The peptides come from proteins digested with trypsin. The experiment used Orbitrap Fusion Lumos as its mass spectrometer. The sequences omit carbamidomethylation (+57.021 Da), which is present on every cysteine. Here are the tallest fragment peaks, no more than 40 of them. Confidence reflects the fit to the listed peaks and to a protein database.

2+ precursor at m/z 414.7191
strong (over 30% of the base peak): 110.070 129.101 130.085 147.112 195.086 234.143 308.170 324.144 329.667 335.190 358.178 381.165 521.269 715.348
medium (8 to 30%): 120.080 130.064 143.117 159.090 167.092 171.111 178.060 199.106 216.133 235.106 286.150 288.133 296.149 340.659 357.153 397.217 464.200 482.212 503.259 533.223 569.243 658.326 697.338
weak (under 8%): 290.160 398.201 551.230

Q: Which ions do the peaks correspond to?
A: 147.11 y1; 234.14 y2; 335.19 y3; 521.27 y4; 658.33 y5; 329.67 y5^2; 715.35 y6; 358.18 y6^2; 171.11 b2; 308.17 b3; 129.10 y1-H2O; 130.09 y1-NH3; 216.13 y2-H2O; 503.26 y4-H2O; 697.34 y6-H2O; 290.16 b3-H2O; 143.12 a2; 167.09 GH-CO internal; 195.09 GH internal; 288.13 WT internal; 296.15 HW-CO internal; 324.14 HW internal; 381.17 GHW internal; 482.21 GHWT internal; 110.07 Imm-H; 159.09 Imm-W

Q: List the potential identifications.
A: IGHWTSK
Certainty: 99%
Competing matches: none found

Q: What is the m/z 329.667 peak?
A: Ion: y5^2. m/z: 329.667. Corresponds to the last 5 residues (HWTSK), charge 2+.

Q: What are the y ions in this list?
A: y1, y2, y3, y4, y5 and y6.

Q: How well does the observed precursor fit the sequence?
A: The error is -6.4 ppm relative to the theoretical m/z of 414.7218.